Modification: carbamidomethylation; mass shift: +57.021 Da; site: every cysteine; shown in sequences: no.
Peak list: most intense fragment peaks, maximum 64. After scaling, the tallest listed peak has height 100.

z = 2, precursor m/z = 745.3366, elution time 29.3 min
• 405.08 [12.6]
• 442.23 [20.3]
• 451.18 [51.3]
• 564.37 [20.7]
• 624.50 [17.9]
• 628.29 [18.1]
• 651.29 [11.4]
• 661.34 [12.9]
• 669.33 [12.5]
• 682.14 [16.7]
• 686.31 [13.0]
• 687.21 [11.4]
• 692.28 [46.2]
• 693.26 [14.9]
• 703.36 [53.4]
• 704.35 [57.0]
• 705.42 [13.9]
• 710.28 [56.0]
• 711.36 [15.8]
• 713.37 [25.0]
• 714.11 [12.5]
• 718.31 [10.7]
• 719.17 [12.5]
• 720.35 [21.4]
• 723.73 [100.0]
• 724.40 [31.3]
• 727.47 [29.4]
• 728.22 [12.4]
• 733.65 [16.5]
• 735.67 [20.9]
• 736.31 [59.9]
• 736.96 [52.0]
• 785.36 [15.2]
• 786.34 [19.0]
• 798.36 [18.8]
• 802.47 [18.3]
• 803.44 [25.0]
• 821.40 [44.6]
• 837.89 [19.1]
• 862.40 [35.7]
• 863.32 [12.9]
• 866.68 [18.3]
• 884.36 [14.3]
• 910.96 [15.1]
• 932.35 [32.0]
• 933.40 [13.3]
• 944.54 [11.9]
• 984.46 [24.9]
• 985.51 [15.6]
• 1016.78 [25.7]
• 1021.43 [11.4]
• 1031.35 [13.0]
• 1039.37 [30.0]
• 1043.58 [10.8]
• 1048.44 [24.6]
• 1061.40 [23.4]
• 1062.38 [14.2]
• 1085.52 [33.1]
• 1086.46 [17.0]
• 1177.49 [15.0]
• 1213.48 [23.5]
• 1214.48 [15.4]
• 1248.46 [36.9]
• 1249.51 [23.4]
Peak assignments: 451.18 [y3 +FER]; 564.37 [y4 +I]; 692.28 [y5 +Q]; 821.40 [y6 +E]; 984.46 [y7 +Y]; 1085.52 [y8 +T]; 1213.48 [y9 +Q]; 405.08 [b3 +M(ox)EQ]; 669.33 [b5 +TY]; 798.36 [b6 +E]; 1039.37 [b8 +QI]; 651.29 [b5-H2O]; 1021.43 [b8-H2O]; 736.31 [precursor-H2O²⁺]; 693.26 [y5+i]; 985.51 [y7+i]; 1086.46 [y8+i]; 1214.48 [y9+i]
ID: M(ox)EQTYEQIFER [99%]
PTMs: oxidation on M1; Calculated mass: 1488.6555 Da; Mass error: +2.1 ppm; Share of listed intensity explained: 30%; Source protein: CRISPR-associated protein Csh1 (B2M23_03885, A0AAC9QSA1); Order not fixed by the main ion series: M1-E2, F9-R11

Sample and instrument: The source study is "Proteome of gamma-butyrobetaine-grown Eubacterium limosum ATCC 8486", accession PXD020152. Origin (species): Eubacterium limosum. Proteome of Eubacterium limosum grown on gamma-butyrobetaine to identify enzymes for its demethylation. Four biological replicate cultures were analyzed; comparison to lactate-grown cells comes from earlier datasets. Experimental condition: strain: ATCC 8486; genome: CP019962.1; material: cells; treatment: gamma-butyrobetaine as growth substrate; dose: 50 mM; medium: defined anaerobic low salt medium. The proteins underwent trypsin digestion. Mass spectrometer: Orbitrap Fusion. The fragment scans are low resolution (about ±0.5 m/z).